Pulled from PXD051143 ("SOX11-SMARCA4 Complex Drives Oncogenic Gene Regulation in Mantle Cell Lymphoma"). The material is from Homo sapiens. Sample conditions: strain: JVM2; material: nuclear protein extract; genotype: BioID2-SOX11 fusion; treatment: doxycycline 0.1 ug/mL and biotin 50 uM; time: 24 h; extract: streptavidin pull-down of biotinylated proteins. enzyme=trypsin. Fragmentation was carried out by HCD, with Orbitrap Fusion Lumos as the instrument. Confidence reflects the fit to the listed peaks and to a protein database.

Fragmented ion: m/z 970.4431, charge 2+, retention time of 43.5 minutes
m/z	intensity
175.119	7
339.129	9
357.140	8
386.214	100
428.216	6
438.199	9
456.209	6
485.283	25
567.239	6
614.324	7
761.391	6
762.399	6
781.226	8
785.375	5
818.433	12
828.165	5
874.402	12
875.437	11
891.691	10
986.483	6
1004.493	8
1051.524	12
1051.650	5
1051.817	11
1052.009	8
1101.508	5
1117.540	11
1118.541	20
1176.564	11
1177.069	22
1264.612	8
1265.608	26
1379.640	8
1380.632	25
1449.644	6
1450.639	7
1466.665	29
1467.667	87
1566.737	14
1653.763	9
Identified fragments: 175.119 (y1) | 386.214 (y3) | 485.283 (y4) | 614.324 (y5) | 761.391 (y6) | 875.437 (y7) | 1117.540 (y9) | 1264.612 (y10) | 1379.640 (y11) | 1466.665 (y12) | 1449.644 (y12-NH3) | 357.140 (b4-H2O) | 456.209 (b5-H2O) | 1450.639 (y12-NH3 isotope)
Leading candidate: EASSVSDFNQNFEVPNR (prob. 99%)
Modified residues: none
Elemental formula: C82H122N24O31
Calculated monoisotopic mass: 1938.8708 Da
Share of listed intensity explained: 40%
Taxon: Homo sapiens
Observed mass: 1938.872 Da